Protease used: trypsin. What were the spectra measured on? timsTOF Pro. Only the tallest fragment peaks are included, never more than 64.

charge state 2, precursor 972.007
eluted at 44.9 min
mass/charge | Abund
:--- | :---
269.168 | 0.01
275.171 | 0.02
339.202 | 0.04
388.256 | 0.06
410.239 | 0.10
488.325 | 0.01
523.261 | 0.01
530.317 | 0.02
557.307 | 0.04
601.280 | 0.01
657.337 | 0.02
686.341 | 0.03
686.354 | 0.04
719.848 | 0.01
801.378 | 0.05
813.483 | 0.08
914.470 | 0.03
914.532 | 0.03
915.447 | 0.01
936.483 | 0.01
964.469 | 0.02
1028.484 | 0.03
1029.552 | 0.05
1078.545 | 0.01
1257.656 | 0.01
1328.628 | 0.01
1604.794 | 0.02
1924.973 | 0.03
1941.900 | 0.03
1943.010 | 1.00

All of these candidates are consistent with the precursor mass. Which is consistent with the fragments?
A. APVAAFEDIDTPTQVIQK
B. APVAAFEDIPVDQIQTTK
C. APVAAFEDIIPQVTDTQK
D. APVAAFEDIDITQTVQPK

Answer: A
The matched b and y ions number 15 for A, 10 for B, 11 for C and 11 for D.

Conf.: near certain, 99%
Peak assignments:
1943.010,parent
410.239,b5
813.483,y7
388.256,y3
801.378,b8
1029.552,y9
686.354,b7
339.202,b4
557.307,b6
914.470,b9
914.532,y8
275.171,y2
1604.794,y14
1257.656,y11
936.483,y17^2+
1328.628,b13